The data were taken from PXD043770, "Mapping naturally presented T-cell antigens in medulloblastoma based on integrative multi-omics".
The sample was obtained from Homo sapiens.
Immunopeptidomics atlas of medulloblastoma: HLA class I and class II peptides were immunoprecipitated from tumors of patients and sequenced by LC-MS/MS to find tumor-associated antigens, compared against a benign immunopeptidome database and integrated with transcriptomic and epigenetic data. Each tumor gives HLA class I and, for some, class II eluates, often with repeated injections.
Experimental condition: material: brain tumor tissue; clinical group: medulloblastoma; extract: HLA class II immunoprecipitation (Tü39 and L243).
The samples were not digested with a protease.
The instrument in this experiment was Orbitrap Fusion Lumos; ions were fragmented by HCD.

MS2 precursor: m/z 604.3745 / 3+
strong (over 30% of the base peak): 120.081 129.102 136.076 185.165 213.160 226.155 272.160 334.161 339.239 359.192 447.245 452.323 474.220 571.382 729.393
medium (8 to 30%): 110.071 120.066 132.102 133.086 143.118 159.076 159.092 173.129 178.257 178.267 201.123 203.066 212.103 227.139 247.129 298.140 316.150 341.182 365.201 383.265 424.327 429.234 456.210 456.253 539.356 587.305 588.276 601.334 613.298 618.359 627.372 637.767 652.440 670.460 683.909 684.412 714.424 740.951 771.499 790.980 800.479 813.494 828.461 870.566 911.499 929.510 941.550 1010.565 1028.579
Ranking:
#1 VLPKFEVQVTVPKIIT | 0.99
Modifications: none
Formula: C87H147N19O22
Monoisotopic mass: 1810.0968 Da
Error: +2.7 ppm
Bonds covered: 8 of 15
Source protein: Alpha-2-macroglobulin (A2M, P01023)
Residues: 225-240
Protein's organism: Homo sapiens
Precursor neutral mass: 1810.102 Da
Residues the ladder does not order: V1-L2, P3-E6, P12-I15
Fragment matches: 120.066 = y1; 120.081 = Imm-F; 185.165 = a2; 213.160 = b2; 339.239 = int. LPK; 452.323 = int. PKII; 571.382 = y5; 601.334 = int. PKFEV; 652.440 = y6-H2O; 670.460 = y6; 714.424 = b6; 729.393 = int. PKFEVQ; 771.499 = y7; 790.980 = y14-H2O++; 813.494 = b7; 870.566 = y8; 941.550 = b8